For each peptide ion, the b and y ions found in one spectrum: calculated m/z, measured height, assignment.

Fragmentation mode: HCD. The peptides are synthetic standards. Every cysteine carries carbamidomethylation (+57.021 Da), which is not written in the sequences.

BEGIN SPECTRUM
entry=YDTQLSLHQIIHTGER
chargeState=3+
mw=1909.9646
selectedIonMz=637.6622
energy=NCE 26
Mass  int  ion
175.119  4  y1
279.098  47  b2
300.148  6  y5 2+
380.145  6  b3
462.231  7  y4
477.262  5  y8 2+
545.791  24  y9 2+
599.290  24  y5
602.333  19  y10 2+
621.288  13  b5
645.849  83  y11 2+
702.391  67  y12 2+
712.374  22  y6
725.378  6  b12 2+
766.421  28  y13 2+
816.944  100  y14 2+
874.458  47  y15 2+
END SPECTRUM

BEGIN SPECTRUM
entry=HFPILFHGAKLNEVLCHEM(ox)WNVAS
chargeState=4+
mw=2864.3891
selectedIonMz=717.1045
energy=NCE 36
Mass  int  ion
106.050  2  y1
177.087  15  y2
285.135  100  b2
446.745  2  b7 2+
475.256  3  b8 2+
495.271  4  b4
502.273  2  b13 3+
510.774  3  b9 2+
535.296  1  b14 3+
574.822  2  b10 2+
608.355  12  b5
626.335  1  b16 3+
631.364  1  b11 2+
672.021  1  b17 3+
715.035  2  b18 3+
752.907  1  b13 2+
755.424  7  b6
764.047  5  b19 3+
938.998  2  b16 2+
1145.567  2  b19 2+
END SPECTRUM

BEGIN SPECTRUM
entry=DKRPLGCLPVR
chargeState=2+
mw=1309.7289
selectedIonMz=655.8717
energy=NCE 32
Mass  int  ion
175.119  11  y1
244.129  1  b2
371.240  1  y3
400.230  6  b3
456.260  1  y8 2+
470.755  1  b8 2+
484.324  1  y4
519.282  1  b9 2+
534.311  4  y9 2+
568.816  1  b10 2+
598.358  100  y10 2+
610.367  1  b5
701.376  2  y6
911.513  17  y8
940.503  2  b8
1037.556  1  b9
1136.625  2  b10
END SPECTRUM

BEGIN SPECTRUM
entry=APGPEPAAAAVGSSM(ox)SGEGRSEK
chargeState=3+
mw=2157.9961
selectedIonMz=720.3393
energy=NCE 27
Mass  int  ion
147.113  6  y1
169.097  20  b2
226.119  9  b3
381.691  6  y7 2+
452.214  14  b5
498.724  4  y9 2+
542.240  5  y10 2+
576.310  7  y5
585.756  6  y11 2+
614.267  9  y12 2+
663.801  6  y13 2+
734.838  9  y15 2+
762.374  15  y7
762.378  15  b9
770.357  8  y16 2+
833.415  15  b10
849.406  13  y8
854.402  100  y18 2+
918.923  8  y19 2+
932.484  9  b11
967.450  17  y20 2+
989.505  4  b12
995.960  51  y21 2+
996.441  78  y9
1006.953  5  b22 2+
1044.487  5  y22 2+
1083.474  6  y10
1163.569  4  b14
1227.527  7  y12
END SPECTRUM

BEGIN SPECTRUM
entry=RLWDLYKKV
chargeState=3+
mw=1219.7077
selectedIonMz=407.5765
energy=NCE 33
Mass  int  ion
118.086  15  y1
246.181  31  y2
269.173  4  y4 2+
270.192  21  b2
325.715  6  y5 2+
374.276  13  y3
456.272  14  b3
537.340  11  y4
571.299  100  b4
684.383  17  b5
847.446  9  b6
975.541  8  b7
END SPECTRUM

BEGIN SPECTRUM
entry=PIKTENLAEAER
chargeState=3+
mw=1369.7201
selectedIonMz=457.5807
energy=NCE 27
Mass  int  ion
175.119  11  y1
188.103  1  y3 2+
211.144  7  b2
252.624  1  y4 2+
285.168  1  b5 2+
288.143  6  y5 2+
304.162  6  y2
339.239  2  b3
342.190  7  b6 2+
344.685  4  y6 2+
375.199  37  y3
398.732  24  b7 2+
401.706  1  y7 2+
434.250  12  b8 2+
440.287  1  b4
498.772  4  b9 2+
504.241  100  y4
534.290  1  b10 2+
569.329  5  b5
575.278  97  y5
580.799  24  y10 2+
637.341  17  y11 2+
683.372  12  b6
688.362  9  y6
796.456  5  b7
802.405  2  y7
867.493  2  b8
931.448  1  y8
1032.496  3  y9
END SPECTRUM

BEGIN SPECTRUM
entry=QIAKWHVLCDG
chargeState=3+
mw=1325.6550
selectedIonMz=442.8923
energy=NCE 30
Mass  int  ion
191.066  100  y2
221.145  1  b4 2+
242.150  25  b2
313.187  7  b3
314.184  2  b5 2+
351.097  28  y3
382.714  10  b6 2+
464.181  4  y4
488.790  64  b8 2+
543.263  5  y9 2+
568.805  2  b9 2+
627.361  4  b5
764.420  12  b6
863.489  6  b7
886.388  2  y7
END SPECTRUM

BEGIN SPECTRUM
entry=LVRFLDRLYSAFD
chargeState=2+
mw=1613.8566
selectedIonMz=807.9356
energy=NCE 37
Mass  int  ion
134.045  5  y1
213.160  30  b2
281.113  74  y2
369.261  35  b3
450.774  39  b7 2+
588.848  18  b9 2+
629.413  7  b5
632.364  21  b10 2+
667.883  49  b11 2+
701.859  12  y11 2+
741.417  37  b12 2+
744.440  100  b6
751.394  9  y12 2+
871.431  72  y7
986.458  15  y8
1099.542  21  y9
1246.610  58  y10
END SPECTRUM

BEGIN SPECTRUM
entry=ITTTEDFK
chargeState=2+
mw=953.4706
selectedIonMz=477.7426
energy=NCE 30
Mass  int  ion
147.113  8  y1
215.139  31  b2
294.181  58  y2
409.208  16  y3
538.251  13  y4
639.298  25  y5
740.346  100  y6
841.394  81  y7
END SPECTRUM

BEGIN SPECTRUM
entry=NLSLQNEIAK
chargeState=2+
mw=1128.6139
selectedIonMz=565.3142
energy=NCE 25
Mass  int  ion
147.113  3  y1
218.150  5  y2
228.134  42  b2
315.166  6  b3
331.234  2  y3
351.693  1  y6 2+
408.235  2  y7 2+
428.250  1  b4
451.751  2  y8 2+
460.277  2  y4
508.293  6  y9 2+
556.309  14  b5
574.320  8  y5
670.352  1  b6
702.378  18  y6
799.394  1  b7
815.462  21  y7
902.494  100  y8
912.479  1  b8
983.516  1  b9
1015.578  1  y9
END SPECTRUM